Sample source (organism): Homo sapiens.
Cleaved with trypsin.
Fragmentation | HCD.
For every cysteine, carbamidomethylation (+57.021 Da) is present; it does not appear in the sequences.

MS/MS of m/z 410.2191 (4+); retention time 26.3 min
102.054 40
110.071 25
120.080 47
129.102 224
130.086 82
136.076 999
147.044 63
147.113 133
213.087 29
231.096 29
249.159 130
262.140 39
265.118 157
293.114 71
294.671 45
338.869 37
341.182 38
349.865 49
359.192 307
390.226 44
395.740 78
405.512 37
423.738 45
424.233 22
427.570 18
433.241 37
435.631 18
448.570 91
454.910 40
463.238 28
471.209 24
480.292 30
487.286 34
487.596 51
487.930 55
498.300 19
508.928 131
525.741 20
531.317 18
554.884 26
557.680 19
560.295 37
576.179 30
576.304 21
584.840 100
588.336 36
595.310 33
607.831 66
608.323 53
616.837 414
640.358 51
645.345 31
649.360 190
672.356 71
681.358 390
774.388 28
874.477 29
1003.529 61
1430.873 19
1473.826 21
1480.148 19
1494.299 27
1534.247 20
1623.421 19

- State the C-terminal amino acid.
  Lysine (K)

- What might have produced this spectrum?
  IYELRVM[Oxidation]ETKPDK (99%)

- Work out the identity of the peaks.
  - 102.054: immonium E
- 129.102: y1-H2O+
- 130.086: y1-NH3+
- 136.076: immonium Y
- 147.113: y1+
- 213.087: internal-PD
- 231.096: internal-ET
- 249.159: a2+
- 262.140: y2+
- 265.118: internal-YE-CO
- 293.114: internal-YE
- 294.671: y5++
- 341.182: y3-H2O+
- 359.192: y3+
- 487.286: y4+
- 498.300: internal-ELRV
- 508.928: y12+++
- 560.295: y9++
- 584.840: y10-CH4SO++
- 588.336: y5+
- 607.831: y10-H2O++
- 608.323: y10-NH3++
- 616.837: y10++
- 649.360: y11-CH4SO++
- 672.356: y11-H2O++
- 681.358: y11++

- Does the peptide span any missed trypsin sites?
  1 left uncut: after R5.

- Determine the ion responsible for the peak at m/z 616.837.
  The ion y10++ accounts for m/z 616.837: the last 10 residues (LRVMETKPDK), charge 2+.